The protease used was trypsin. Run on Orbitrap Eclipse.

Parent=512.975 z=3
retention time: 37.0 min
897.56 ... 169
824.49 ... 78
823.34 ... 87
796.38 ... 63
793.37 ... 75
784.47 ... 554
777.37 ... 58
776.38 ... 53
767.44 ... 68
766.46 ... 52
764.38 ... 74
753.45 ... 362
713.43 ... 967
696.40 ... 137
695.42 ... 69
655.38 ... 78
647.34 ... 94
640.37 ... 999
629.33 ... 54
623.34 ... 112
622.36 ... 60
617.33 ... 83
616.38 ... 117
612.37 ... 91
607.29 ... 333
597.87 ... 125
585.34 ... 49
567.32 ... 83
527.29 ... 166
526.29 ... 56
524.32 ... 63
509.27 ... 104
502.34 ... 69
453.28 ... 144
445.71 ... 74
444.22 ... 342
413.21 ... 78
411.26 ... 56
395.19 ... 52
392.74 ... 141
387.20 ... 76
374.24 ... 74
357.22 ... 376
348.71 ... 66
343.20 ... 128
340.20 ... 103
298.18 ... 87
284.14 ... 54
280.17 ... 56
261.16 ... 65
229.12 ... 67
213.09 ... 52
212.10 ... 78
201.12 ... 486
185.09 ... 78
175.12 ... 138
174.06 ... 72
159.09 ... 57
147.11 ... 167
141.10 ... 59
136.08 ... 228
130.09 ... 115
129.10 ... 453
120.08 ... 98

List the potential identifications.
KVDPSLIAPNKLNK - near certain

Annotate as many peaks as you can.
y1-H2O	129.10
y1-NH3	130.09
y1	147.11
internal PS	185.09
internal SL	201.12
internal PN	212.10
internal DP	213.09
y2	261.16
internal PSL-H2O	280.17
internal PSL	298.18
internal PNK	340.20
b3	343.20
y6-NH3²⁺	348.71
y6²⁺	357.22
y3	374.24
y7²⁺	392.74
internal DPSL	413.21
internal PNKL	453.28
y4	502.34
b5-H2O	509.27
b5	527.29
internal PNKLN	567.32
y11²⁺	597.87
a6	612.37
y5	616.38
b6-H2O	622.36
b6-NH3	623.34
b6	640.37
y12²⁺	655.38
y6-NH3	696.40
y6	713.43
b7	753.45
y7-NH3	767.44
y7	784.47
b8	824.49
y8	897.56

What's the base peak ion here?
m/z 640.37 represents b6, namely the first 6 residues (KVDPSL), charge 1+.

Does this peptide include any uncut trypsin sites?
The number of missed sites is 2: after K1 and K11.

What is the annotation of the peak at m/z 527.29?
m/z 527.29: b5, the first 5 residues (KVDPS), charge 1+.

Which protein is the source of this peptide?
Protein Ycf2 (ycf2, D5MAH4, Pisum sativum), residues 1333 to 1346; it is shared, with other genes numbering 1.